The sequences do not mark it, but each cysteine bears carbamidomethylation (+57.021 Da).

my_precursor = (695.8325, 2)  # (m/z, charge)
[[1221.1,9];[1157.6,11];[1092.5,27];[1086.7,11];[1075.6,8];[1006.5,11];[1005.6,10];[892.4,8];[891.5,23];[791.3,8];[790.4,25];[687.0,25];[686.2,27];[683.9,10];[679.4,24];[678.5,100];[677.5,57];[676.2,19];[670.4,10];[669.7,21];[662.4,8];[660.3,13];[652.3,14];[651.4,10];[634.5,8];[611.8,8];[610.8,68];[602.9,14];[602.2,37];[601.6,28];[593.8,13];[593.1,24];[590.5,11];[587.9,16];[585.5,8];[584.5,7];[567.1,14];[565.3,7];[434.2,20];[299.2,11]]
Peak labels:
434.2 y4
790.4 y7
891.5 y8
1005.6 y9
1092.5 y10
610.8 y11^2+
660.3 y12^2+
299.2 b3
1157.6 b11
1075.6 y10-NH3
584.5 b6-NH3
791.3 y7 M+1
892.4 y8 M+1
Best candidate: AVQSNTNNQEASK (99%)
Modified residues: none | Intensity explained: 31% | Protein match: Cell wall-binding protein YocH (yocH, O34669) | Position in protein: 181-193 | Order taken from the database: N7-Q9, E10-A11, S12-K13

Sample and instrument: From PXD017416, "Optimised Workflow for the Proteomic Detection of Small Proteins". Sample origin: Bacillus subtilis subsp. subtilis str. 168. The proteins were cleaved with trypsin. These are CID spectra. Low-resolution MS/MS; allow 0.5 m/z on fragment masses.